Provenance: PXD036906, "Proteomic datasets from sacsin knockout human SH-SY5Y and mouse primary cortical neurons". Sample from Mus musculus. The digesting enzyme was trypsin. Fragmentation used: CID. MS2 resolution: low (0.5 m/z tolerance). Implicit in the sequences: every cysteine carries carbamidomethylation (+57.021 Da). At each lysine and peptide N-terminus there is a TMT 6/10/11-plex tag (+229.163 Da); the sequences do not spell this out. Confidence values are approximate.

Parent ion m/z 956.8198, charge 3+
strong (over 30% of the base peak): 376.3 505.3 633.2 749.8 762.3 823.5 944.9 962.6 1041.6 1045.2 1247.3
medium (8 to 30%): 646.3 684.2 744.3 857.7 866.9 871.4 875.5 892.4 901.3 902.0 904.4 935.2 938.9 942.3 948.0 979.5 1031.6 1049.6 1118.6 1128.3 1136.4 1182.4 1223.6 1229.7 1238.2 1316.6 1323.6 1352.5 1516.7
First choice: SQNSPQAVSTSSLESSSSIEQEK (prob. 0.99)
Modified residues: only the fixed ones
Monoisotopic mass: 2867.4402 Da
Intensity explained: 87%
Cleavages seen: 17 of 22
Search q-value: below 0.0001
From protein: Myotubularin-related protein 13 (Sbf2, E9PXF8)
Protein's organism: Mus musculus
Measured neutral mass: 2867.438 Da
Stretches of unproven order: S1-S4, P5-Q6, S12-L13
Fragment assignments:
376.3 y1+
505.3 y2+
633.2 y3+
646.3 b4+
744.3 y4-H2O+
749.8 b13-H2O++
762.3 y4+
823.5 b14++
866.9 b15++
871.4 b6+
875.5 y5+
942.3 b7+
944.9 b17-H2O++
962.6 y6+
1031.6 y7-H2O+
1041.6 b8+
1045.2 b19-H2O++
1049.6 y7+
1118.6 b20++ or y8-H2O+
1128.3 b9+
1136.4 y8+
1182.4 b21++
1223.6 y9+
1229.7 b10+
1238.2 b22-H2O++
1247.3 b22++
1316.6 b11+
1352.5 y10+
1516.7 b13+